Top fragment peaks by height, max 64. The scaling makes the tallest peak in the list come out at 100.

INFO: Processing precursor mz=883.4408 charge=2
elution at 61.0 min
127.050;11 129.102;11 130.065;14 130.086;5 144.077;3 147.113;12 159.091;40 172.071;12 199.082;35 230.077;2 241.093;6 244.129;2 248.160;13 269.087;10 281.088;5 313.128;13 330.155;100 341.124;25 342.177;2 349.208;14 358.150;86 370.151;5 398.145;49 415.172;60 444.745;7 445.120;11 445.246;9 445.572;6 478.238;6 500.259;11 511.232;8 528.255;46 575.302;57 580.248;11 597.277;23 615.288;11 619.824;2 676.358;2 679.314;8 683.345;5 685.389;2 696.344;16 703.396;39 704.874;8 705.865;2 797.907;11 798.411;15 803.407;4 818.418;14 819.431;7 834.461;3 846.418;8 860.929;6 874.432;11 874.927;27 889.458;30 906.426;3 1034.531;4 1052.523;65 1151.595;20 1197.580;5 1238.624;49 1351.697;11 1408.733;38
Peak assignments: y1-18 (129.102), y1-17 (130.086), a1 (144.077), y1 (147.113), imm. W (159.091), b1 (172.071), int. DK (244.129), y2 (248.160), a2 (330.155), b2-17 (341.124), y3 (349.208), b2 (358.150), b3-17 (398.145), b3 (415.172), a4 (500.259), b4-17 (511.232), b4 (528.255), y5 (575.302), b5-18 (597.277), b5 (615.288), y12(2+) (676.358), y6-18 (685.389), b6-18 (696.344), y6 (703.396), y13(2+) (704.874), y14(2+) (797.907), y14(2+) isotope (798.411), y7 (818.418), p-18(2+) (874.432), p-17(2+) (874.927), y8 (889.458), y9 (1052.523), y10 (1151.595), y11 (1238.624), y12 (1351.697), y13 (1408.733)
Possible identities:
1) (cam)-NWGLSVYADKPETTK 80%
Measured neutral mass: 1764.867 Da

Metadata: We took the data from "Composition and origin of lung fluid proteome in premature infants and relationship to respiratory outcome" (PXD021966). The material is from Homo sapiens. The enzyme used for digestion was trypsin. Acquired on Q Exactive with HCD.